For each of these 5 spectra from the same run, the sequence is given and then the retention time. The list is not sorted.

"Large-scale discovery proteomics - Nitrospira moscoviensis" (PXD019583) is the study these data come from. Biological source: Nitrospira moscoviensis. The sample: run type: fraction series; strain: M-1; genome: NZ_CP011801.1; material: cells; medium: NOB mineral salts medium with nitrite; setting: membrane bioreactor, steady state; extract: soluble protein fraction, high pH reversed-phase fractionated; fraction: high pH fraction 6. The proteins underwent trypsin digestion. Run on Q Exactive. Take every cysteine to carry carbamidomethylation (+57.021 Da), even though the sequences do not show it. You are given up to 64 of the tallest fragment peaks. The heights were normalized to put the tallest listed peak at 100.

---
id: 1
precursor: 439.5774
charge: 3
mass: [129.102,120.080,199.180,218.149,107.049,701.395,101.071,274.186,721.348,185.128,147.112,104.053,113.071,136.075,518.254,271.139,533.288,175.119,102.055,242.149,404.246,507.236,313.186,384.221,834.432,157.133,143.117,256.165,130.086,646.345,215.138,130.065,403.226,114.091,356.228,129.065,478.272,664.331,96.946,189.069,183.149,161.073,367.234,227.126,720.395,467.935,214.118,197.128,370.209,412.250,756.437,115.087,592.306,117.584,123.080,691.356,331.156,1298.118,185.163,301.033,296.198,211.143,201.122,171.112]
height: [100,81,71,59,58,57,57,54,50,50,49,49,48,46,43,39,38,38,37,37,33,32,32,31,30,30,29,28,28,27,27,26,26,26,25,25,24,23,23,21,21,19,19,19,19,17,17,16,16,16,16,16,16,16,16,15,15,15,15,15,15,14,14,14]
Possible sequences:
* GALAAVLGMESVAK, 99%
Peak annotations: 101.071 a2 | 102.055 imm E | 104.053 imm M | 129.065 b2 | 129.102 y1-H2O | 130.086 y1-NH3 | 147.112 y1 | 201.122 y2-NH3 | 218.149 y2 | 242.149 b3 | 256.165 int ALA | 313.186 b4 | 356.228 a5 | 384.221 b5 | 404.246 y4 | 533.288 y5 | 664.331 y6 | 721.348 y7 | 834.432 y8
Retention time: 75.4 min

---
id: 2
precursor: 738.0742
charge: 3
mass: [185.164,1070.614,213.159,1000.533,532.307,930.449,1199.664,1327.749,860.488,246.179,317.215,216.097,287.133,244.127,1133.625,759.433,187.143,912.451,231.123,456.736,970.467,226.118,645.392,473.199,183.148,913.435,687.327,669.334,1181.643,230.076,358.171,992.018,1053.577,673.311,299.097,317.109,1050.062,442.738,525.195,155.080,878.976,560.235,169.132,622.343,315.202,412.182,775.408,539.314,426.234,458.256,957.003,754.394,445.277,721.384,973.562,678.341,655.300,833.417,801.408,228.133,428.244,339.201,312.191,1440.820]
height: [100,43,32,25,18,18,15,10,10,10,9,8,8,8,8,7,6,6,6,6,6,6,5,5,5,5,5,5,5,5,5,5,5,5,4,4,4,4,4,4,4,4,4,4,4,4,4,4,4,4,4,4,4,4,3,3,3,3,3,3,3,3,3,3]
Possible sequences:
* IVSGVNDSLKEPLTNISQAVK, 99%
Peak annotations: 185.164 a2 | 213.159 b2 | 216.097 int TN | 226.118 int VSG-H2O | 228.133 int NI | 230.076 int ND | 244.127 int VSG | 246.179 y2 | 287.133 int SQA | 299.097 int NDS-H2O | 312.191 int PLT | 317.109 int NDS | 317.215 y3 | 339.201 b4-H2O | 358.171 int SGVN | 426.234 int PLTN | 428.244 y4-NH3 | 445.277 y4 | 458.256 int SLKE | 532.307 y5 | 539.314 int PLTNI | 645.392 y6 | 759.433 y7 | 775.408 b15-H2O++ | 860.488 y8 | 878.976 y16++ | 957.003 y18++ | 973.562 y9 | 992.018 y19-NH3++ | 1000.533 y19++ | 1050.062 y20++ | 1053.577 y10-NH3 | 1070.614 y10 | 1181.643 y11-H2O | 1199.664 y11 | 1327.749 y12 | 1440.820 y13
Retention time: 66.1 min

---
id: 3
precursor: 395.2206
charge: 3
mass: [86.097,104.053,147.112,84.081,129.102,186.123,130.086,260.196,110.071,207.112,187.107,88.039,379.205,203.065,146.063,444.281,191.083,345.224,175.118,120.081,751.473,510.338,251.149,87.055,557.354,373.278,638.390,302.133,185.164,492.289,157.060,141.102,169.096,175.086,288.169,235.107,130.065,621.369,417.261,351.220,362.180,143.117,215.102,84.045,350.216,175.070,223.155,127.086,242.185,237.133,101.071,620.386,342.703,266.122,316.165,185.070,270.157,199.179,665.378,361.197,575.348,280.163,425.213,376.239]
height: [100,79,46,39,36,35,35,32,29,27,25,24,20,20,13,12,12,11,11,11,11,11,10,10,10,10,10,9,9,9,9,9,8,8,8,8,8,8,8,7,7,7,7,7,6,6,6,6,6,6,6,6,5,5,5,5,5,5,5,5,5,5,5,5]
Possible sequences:
* MSDVIQHILK, 99%
Peak annotations: 84.045 imm Q-NH3 | 84.081 imm K-NH3 | 86.097 imm L/I | 88.039 imm D | 101.071 imm Q | 104.053 imm M | 110.071 imm H | 129.102 y1-H2O | 130.086 y1-NH3 | 147.112 y1 | 175.070 int SD-CO | 187.107 int DV-CO | 191.083 a2 | 203.065 int SD | 215.102 int DV | 223.155 int HI-CO | 242.185 y2-H2O | 251.149 int HI | 260.196 y2 | 266.122 int QH | 302.133 int SDV | 373.278 y3 | 376.239 y6++ | 379.205 int IQH | 417.261 y7-NH3++ | 492.289 int IQHI | 510.338 y4 | 621.369 y5-NH3 | 638.390 y5 | 751.473 y6
Retention time: 48.5 min

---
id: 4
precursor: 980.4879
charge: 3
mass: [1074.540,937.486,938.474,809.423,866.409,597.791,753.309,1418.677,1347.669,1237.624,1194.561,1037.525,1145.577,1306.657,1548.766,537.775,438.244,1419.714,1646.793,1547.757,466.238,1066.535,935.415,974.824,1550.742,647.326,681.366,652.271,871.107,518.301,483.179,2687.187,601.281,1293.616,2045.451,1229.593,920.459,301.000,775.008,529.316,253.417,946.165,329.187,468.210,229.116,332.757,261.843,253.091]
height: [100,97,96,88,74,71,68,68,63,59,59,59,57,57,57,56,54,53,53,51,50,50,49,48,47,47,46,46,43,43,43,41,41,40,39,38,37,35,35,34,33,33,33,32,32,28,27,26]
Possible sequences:
* TLNHGDDISLQVVEATTAHQQYGTGRK, 99%
Peak annotations: 229.116 int DI | 329.187 b3 | 438.244 a4 | 466.238 b4 | 468.210 b9-H2O++ | 518.301 y5 | 537.775 y9++ | 597.791 b11++ | 647.326 b12++ | 681.366 y6 | 753.309 b7 | 809.423 y7 | 866.409 b8 | 920.459 y8-NH3 | 935.415 b9-H2O | 937.486 y8 | 974.824 precursor-NH3+++ | 1037.525 y19++ | 1066.535 b10 | 1074.540 y9 | 1145.577 y10 | 1194.561 b11 | 1229.593 y11-NH3 | 1237.624 y23++ | 1347.669 y12 | 1419.714 y26++ | 1547.757 y14 | 1548.766 y14 13C | 1646.793 y15
Retention time: 55.3 min

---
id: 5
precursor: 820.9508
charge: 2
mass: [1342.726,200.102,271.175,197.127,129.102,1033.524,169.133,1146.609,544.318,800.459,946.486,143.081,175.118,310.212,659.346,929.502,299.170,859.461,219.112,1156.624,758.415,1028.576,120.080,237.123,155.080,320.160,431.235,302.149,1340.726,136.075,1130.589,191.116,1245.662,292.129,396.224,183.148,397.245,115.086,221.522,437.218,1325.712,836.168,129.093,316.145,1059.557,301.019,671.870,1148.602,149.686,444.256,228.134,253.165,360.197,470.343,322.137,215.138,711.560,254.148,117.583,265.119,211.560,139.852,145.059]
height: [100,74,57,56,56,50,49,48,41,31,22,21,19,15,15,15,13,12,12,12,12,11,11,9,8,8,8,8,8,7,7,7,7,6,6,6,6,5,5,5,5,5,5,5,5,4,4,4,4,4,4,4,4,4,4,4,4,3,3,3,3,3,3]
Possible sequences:
* AAGVPVLSSTVDIANAR, 99%
Peak annotations: 115.086 a2 | 143.081 b2 | 169.133 int VP-CO | 175.118 y1 | 197.127 int VP | 200.102 b3 | 228.134 int AGV | 254.148 int GVP | 271.175 a4 | 299.170 b4 | 310.212 int PVL | 360.197 y3 | 396.224 b5 | 397.245 int PVLS | 431.235 y4 | 544.318 y5 | 659.346 y6 | 671.870 y13++ | 758.415 y7 | 859.461 y8 | 946.486 y9 | 1033.524 y10 | 1146.609 y11 | 1325.712 y13-NH3 | 1342.726 y13
Retention time: 66.4 min